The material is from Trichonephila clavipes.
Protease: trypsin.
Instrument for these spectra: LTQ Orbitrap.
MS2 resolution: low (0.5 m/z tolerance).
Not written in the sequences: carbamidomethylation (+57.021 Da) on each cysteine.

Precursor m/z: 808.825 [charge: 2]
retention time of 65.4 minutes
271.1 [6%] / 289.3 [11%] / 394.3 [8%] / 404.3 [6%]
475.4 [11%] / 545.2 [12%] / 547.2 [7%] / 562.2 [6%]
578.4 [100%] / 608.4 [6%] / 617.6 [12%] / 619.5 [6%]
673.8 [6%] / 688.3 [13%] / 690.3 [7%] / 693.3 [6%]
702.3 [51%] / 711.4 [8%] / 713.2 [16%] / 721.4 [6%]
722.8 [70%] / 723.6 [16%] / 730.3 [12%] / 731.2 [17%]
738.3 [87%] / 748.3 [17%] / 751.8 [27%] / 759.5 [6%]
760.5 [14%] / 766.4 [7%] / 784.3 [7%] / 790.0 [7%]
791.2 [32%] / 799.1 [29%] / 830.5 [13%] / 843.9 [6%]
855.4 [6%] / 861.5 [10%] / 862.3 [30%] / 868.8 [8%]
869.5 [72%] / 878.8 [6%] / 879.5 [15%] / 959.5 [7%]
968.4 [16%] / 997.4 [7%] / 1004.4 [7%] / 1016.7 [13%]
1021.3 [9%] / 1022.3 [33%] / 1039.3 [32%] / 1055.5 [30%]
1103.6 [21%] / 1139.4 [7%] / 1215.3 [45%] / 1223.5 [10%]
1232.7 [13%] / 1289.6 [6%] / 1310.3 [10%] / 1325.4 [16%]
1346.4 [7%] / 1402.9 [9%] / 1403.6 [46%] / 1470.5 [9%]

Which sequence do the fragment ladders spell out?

Given a precursor m/z of 808.825 and a charge of 2+, the neutral mass equals 1615.635 Da.

y ladder from the C-terminus, baseline water + proton = 19.018:
y? 394.3: +375.3 = an unassigned stretch
y? 578.4: +184.1 = a gap that could be A + L/I, or P + S
y? 738.3: +159.9 = C(+57.02)
y? 869.5: +131.2 = M
y? 968.4: +98.9 = V
y? 1055.5: +87.1 = S
y? 1215.3: +159.8 = C(+57.02)
y? 1346.4: +131.1 = M
y? 1403.6: +57.2 = G
From the end of the y ladder to the whole peptide (MH+): 213.0 = a gap that could be G + R, or N + V

b ladder, read from the N-terminal end, beginning with a proton (1.007):
b? 271.1: +270.1 = a gap that could be N + R
b? 562.2: +291.1 = a gap that could be C(+57.02) + M, or K/Q + Y
b? 748.3: +186.1 = a gap that could be W, or A + D, or E + G, or S + V
b? 879.5: +131.2 = M
b? 1039.3: +159.8 = C(+57.02)
b? 1223.5: +184.2 = a gap that could be A + L/I, or P + S
b? 1310.3: +86.8 = S
b? 1470.5: +160.2 = C(+57.02)
MH+ less water exceeds the last b ion by 128.1, corresponding to K/Q

Together the steps give [213.0]GMCSVMC[184.2]SC(K/Q), with each open stretch written as its mass.

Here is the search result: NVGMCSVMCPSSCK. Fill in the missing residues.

NV accounts for the 213.0 gap (calc. 213.111).
PS accounts for the 184.2 gap (calc. 184.085).
The peptide's calculated mass is 1615.629 Da.

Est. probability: 0.99
Annotation: 271.1 is b3+, 289.3 is y2-H2O+, 394.3 is y3+, 545.2 is b5-NH3+, 562.2 is b5+, 578.4 is y5+, 608.4 is y10++, 673.8 is y11++, 693.3 is y12-H2O++, 702.3 is y12++, 721.4 is y6-NH3+, 730.3 is b7-H2O+, 731.2 is b7-NH3+, 738.3 is y6+, 748.3 is b7+, 751.8 is y13++, 861.5 is b8-H2O+, 862.3 is b8-NH3+, 869.5 is y7+, 879.5 is b8+, 968.4 is y8+, 1021.3 is b9-H2O+, 1039.3 is b9+, 1055.5 is y9+, 1215.3 is y10+, 1223.5 is b11+, 1310.3 is b12+, 1346.4 is y11+, 1403.6 is y12+, 1470.5 is b13+